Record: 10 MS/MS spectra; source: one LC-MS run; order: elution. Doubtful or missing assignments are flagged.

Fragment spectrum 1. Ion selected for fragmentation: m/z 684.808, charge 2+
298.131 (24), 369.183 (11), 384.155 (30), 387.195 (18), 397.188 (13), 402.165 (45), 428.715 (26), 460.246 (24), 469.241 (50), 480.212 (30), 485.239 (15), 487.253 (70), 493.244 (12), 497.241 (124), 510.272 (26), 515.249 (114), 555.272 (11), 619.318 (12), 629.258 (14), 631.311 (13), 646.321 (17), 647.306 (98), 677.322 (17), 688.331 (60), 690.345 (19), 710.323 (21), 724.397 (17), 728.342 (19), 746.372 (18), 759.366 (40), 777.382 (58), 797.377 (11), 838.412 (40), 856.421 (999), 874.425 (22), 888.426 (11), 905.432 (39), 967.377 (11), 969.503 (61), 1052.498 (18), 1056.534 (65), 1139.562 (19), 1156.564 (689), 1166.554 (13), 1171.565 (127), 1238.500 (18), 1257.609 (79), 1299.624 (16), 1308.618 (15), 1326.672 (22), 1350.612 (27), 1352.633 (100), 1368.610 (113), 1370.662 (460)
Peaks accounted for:
- 619.318: y7
- 690.345: y8
- 777.382: y9
- 905.432: y10
- 1052.498: y11
- 555.272: y12 2+
- 1166.554: y13
- 487.253: y6-NH3
- 759.366: y9-H2O
- 888.426: y10-NH3
- 1368.610: p
What it could be:
  SDGGFQSAN[+0.9840]ASAGAK [very low, 35%]
Neutral mass: 1367.601 Da

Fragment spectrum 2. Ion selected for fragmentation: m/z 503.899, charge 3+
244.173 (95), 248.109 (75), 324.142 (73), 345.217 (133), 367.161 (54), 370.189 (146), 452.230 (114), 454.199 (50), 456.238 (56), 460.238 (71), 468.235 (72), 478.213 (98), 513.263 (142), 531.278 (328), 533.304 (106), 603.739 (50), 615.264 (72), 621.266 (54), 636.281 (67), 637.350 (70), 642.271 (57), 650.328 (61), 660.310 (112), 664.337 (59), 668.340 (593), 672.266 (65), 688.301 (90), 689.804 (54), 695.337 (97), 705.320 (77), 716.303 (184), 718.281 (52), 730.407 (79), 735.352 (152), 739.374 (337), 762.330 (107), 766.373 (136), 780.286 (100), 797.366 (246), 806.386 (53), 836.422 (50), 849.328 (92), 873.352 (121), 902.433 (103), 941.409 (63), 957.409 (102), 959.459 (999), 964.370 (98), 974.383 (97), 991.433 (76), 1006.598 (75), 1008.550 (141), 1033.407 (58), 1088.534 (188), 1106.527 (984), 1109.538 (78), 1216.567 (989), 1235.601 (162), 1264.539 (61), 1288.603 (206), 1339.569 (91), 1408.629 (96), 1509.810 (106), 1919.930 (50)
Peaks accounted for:
- 345.217: y3
- 460.238: y4
- 531.278: y5
- 668.340: y6
- 739.374: y7
- 370.189: y7 2+
- 902.433: y8
- 959.459: y9
- 1106.527: y10
- 1408.629: y12
- 513.263: y5-H2O
- 650.328: y6-H2O
- 1088.534: y10-H2O
- 1216.567: y11-H2O
- 1033.407: b9-NH3
- 248.109: a2
What it could be:
  TC[+71.0371]QFGYAHADTPK [medium, 70%]
Neutral mass: 1508.675 Da

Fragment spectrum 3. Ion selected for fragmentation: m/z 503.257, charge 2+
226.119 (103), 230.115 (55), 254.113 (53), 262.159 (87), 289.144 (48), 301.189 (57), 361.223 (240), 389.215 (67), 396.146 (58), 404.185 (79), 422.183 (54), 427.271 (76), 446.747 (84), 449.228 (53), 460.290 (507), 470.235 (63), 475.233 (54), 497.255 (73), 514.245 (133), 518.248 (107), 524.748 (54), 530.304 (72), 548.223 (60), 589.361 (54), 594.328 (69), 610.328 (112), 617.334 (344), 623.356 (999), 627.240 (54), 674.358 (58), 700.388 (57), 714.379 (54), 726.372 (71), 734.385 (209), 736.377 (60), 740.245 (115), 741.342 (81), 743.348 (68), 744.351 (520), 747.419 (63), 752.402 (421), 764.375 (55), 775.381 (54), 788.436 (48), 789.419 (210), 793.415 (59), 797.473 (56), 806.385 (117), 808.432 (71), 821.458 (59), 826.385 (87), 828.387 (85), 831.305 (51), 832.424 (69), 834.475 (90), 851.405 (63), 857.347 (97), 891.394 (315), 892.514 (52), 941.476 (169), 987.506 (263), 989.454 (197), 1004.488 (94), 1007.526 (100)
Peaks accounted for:
- 361.223: y3
- 460.290: y4
- 623.356: y5
- 752.402: y6
- 254.113: b3
- 744.351: b7
- 734.385: y6-H2O
- 226.119: a3
What it could be:
  N[-17.0265]GVEYVVSR [medium, 70%]
Neutral mass: 1004.499 Da

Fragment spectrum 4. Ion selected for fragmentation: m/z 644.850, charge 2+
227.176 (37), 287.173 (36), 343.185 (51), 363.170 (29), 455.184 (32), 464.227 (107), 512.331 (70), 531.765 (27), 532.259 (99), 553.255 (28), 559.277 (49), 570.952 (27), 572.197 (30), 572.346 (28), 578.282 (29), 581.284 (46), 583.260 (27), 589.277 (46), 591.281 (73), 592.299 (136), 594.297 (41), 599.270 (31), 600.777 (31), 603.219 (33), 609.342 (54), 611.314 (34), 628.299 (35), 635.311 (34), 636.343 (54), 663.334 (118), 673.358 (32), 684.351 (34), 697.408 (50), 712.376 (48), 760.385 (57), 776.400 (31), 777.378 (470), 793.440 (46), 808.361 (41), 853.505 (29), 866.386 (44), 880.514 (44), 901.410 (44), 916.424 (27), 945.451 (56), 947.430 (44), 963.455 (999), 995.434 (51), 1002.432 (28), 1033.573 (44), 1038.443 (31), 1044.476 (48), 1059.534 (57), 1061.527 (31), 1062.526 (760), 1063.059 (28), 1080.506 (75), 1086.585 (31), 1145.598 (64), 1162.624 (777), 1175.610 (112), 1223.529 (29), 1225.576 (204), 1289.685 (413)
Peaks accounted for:
- 592.299: y5
- 663.334: y6
- 777.378: y7
- 963.455: y8
- 1062.526: y9
- 531.765: y9 2+
- 1175.610: y10
- 227.176: b2
- 512.331: b4
- 697.408: b6
- 945.451: y8-H2O
- 609.342: b5-NH3
- 636.343: p-NH3 2+
What it could be:
  LIVWNAQTTN[+0.9840]K [low, 55%]
  LIVWNAQ[+0.9840]TTNK [low, 40%]
Too few site-determining ions to place the modification firmly.
Neutral mass: 1287.685 Da

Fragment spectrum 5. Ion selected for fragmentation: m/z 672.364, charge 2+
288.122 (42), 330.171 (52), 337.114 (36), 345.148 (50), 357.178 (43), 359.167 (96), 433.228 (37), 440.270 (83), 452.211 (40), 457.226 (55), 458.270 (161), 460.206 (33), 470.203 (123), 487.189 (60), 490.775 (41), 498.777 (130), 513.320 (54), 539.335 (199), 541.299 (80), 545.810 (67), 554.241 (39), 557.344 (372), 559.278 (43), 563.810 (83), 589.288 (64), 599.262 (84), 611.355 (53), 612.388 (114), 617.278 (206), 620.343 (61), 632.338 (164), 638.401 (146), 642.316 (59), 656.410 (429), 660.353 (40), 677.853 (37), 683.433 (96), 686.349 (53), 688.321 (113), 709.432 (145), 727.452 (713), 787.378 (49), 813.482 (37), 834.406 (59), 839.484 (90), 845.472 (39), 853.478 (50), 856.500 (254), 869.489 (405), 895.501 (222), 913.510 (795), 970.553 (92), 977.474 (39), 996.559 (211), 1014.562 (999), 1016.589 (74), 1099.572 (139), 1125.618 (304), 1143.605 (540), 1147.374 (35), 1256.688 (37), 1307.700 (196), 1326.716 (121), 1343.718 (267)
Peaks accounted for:
- 458.270: y4
- 557.344: y5
- 656.410: y6
- 727.452: y7
- 856.500: y8
- 913.510: y9
- 1014.562: y10
- 1143.605: y11
- 1256.688: y12
- 330.171: b3
- 617.278: b6
- 688.321: b7
- 787.378: b8
- 440.270: y4-H2O
- 539.335: y5-H2O
- 638.401: y6-H2O
- 709.432: y7-H2O
- 895.501: y9-H2O
- 996.559: y10-H2O
- 498.777: y10-H2O 2+
- 620.343: y12-NH3 2+
- 599.262: b6-H2O
- 589.288: a6
- 1343.718: p
- 288.122: internal-ETG
- 357.178: internal-GEAV
What it could be:
  SLETGEAVVLT[-18.0106]SR [low, 50%]
  SLETGEAVVLTS[-18.0106]R [very low, 35%]
Too few site-determining ions to place the modification firmly.
Neutral mass: 1342.713 Da

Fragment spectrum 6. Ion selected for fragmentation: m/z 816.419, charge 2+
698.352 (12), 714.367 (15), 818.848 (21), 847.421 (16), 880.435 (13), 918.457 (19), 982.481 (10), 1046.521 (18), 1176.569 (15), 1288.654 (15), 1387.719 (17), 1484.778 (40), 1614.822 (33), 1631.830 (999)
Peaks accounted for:
- 847.421: y8
- 918.457: y9
- 1046.521: y10
- 1288.654: y12
- 1387.719: y13
- 1484.778: y14
What it could be:
  FPVLQ[+0.9840]QAQDATGVEK [fairly high, 85%]
Mods: deamidation on Q5
Calculated mass: 1630.8203 Da
Share of listed intensity explained: 10%
Backbone bonds with an ion: 6 of 14
Neutral mass: 1630.823 Da
Residues the ladder does not order: L4-Q5, Q8-K15

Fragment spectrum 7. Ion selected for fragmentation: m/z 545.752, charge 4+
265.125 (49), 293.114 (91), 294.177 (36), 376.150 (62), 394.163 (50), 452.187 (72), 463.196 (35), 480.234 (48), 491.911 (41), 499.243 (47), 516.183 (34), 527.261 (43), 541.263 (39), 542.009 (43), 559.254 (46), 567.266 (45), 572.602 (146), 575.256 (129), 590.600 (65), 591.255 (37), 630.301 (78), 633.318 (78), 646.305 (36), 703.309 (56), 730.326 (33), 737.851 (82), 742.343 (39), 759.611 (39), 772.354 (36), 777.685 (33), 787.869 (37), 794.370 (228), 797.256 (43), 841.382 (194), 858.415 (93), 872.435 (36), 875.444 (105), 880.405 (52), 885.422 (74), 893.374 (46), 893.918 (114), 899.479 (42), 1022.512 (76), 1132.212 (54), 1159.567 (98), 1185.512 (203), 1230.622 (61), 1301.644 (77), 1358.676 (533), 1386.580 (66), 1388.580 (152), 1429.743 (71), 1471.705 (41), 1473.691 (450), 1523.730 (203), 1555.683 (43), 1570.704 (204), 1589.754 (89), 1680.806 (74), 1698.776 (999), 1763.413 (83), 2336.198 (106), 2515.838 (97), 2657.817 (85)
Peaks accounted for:
- 294.177: y2
- 633.318: y5
- 875.444: y7
- 1022.512: y8
- 1159.567: y9
- 1230.622: y10
- 1301.644: y11
- 1358.676: y12
- 1473.691: y13
- 491.911: y13 3+
- 794.370: y14 2+
- 858.415: y15 2+
- 572.602: y15 3+
- 893.918: y16 2+
- 293.114: b2
- 394.163: b3
- 1570.704: y14-NH3
- 1698.776: y15-NH3
- 885.422: y16-NH3 2+
- 376.150: b3-H2O
- 575.256: b5-H2O
- 527.261: internal-HFLE
What it could be:
  YETAQNN[+0.9840]GAAHFLEHMAFK [medium, 80%]
  YETAQN[+0.9840]NGAAHFLEHMAFK [very low, 15%]
Too few site-determining ions to place the modification firmly.
Neutral mass: 2178.979 Da

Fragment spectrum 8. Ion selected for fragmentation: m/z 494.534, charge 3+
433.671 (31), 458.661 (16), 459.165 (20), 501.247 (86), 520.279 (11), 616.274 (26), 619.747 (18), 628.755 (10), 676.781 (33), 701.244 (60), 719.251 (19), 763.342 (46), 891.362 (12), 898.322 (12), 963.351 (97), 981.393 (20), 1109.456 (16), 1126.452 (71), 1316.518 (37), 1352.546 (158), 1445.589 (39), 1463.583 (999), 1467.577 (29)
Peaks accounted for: nothing assigned
What it could be: not identified
Neutral mass: 1480.580 Da

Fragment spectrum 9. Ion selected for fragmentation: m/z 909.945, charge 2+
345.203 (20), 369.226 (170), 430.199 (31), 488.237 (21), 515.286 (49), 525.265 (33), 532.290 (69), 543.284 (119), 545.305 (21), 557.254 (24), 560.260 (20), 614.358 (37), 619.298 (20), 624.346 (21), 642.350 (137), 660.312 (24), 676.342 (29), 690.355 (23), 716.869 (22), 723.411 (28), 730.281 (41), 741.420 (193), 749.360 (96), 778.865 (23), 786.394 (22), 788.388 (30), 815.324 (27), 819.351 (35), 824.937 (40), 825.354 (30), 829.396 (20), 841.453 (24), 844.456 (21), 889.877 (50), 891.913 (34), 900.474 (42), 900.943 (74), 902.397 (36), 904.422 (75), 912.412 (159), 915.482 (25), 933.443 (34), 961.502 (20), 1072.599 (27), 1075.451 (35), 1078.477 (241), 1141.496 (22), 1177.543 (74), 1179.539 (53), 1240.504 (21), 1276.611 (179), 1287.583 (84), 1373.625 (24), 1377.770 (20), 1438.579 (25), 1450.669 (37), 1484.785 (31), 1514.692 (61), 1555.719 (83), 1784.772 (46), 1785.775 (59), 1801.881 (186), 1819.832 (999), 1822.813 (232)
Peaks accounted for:
- 369.226: y3
- 532.290: y4
- 904.422: y7
- 1078.477: y8
- 1177.543: y9
- 1276.611: y10
- 430.199: b5
- 543.284: b6
- 642.350: b7
- 741.420: b8
- 915.482: b9
- 1287.583: b12
- 1450.669: b13
- 525.265: b6-H2O
- 624.346: b7-H2O
- 723.411: b8-H2O
- 515.286: a6
- 614.358: a7
- 900.943: p-H2O 2+
What it could be:
  DGLSGIVVC[+71.0371]DQEYPPR [low, 40%]
Neutral mass: 1817.875 Da

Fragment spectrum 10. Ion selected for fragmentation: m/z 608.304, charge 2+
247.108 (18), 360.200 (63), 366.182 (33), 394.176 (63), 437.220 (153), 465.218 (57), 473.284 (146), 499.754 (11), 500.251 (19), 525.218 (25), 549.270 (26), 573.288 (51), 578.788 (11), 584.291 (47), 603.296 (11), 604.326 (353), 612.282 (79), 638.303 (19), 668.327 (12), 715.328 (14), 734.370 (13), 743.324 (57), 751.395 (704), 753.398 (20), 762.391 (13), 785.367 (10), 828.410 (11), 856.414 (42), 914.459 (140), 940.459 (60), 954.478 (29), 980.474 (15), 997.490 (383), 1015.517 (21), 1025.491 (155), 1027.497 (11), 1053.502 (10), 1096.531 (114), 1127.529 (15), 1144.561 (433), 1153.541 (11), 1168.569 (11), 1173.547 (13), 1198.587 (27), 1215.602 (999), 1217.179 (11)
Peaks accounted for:
- 360.200: y4
- 473.284: y5
- 604.326: y6
- 751.395: y7
- 914.459: y8
- 997.490: y9
- 1144.561: y10
- 465.218: b4
- 612.282: b5
- 743.324: b6
- 856.414: b7
- 734.370: y7-NH3
- 980.474: y9-NH3
- 1127.529: y10-NH3
- 437.220: a4
- 584.291: a5
- 715.328: a6
- 828.410: a7
- 1215.602: p
- 247.108: internal-T[-18.0106]Y
- 394.176: internal-FT[-18.0106]Y
- 525.218: internal-T[-18.0106]YFM
What it could be:
  AFT[-18.0106]YFMLGGAR [fairly high, 90%]
Mods: dehydration on T3
Calculated mass: 1214.5906 Da
Share of listed intensity explained: 84%
Backbone bonds with an ion: 7 of 10
Neutral mass: 1214.593 Da
Residues the ladder does not order: G8-R11

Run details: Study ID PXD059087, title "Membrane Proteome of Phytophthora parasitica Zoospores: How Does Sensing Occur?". The sample was prepared from Phytophthora nicotianae. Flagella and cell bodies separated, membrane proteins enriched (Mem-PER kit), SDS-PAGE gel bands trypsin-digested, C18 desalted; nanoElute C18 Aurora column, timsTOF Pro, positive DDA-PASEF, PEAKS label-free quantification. Experimental condition: material: zoospore flagella membrane fraction; time: zoospore stage; medium: V8 liquid medium, then 2% water agar for 7 days, zoospores released in water; extract: membrane-enriched (Mem-PER), SDS-PAGE gel band in-gel tryptic digest. Digestion of the proteins employed trypsin. The mass spectrometer used for acquisition was timsTOF Pro.